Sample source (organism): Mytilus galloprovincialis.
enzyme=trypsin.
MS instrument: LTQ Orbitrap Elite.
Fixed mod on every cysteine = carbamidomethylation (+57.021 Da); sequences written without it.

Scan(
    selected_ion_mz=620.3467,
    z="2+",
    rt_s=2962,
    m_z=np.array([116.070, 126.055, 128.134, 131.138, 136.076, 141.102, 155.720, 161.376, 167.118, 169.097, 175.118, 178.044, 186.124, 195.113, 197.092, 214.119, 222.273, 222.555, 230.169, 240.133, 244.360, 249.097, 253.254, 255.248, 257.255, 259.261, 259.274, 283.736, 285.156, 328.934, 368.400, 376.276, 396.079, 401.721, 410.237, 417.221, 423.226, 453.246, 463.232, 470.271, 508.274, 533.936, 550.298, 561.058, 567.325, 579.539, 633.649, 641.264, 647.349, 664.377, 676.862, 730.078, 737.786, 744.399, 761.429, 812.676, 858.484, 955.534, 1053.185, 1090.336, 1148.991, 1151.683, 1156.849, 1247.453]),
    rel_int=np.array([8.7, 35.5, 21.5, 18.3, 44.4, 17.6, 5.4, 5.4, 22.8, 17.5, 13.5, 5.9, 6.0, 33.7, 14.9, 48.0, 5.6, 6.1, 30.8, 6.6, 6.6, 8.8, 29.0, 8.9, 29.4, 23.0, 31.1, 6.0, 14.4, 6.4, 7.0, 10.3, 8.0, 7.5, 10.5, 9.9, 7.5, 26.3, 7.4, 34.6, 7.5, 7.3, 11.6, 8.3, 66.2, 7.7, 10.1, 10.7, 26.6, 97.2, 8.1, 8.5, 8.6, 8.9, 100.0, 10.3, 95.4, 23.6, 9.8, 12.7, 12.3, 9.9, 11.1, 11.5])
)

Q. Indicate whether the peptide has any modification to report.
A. No modifications to list.

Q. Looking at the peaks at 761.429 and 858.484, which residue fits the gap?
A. The step is 97.055; proline (P) has residue mass 97.053 and matches it.

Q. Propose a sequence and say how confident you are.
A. VNAPPPPPPPTR (secure)

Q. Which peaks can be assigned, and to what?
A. [(761.43, "y7"), (664.38, "y6"), (858.48, "y8"), (567.33, "y5"), (214.12, "b2"), (470.27, "y4"), (195.11, "internal-PP"), (647.35, "y6-NH3"), (453.25, "y4-NH3"), (955.53, "y9"), (167.12, "internal-PP-CO"), (141.10, "internal-AP-CO"), (169.10, "internal-AP"), (197.09, "b2-NH3"), (285.16, "b3"), (175.12, "y1"), (550.30, "y5-NH3"), (744.40, "y7-NH3"), (186.12, "a2")]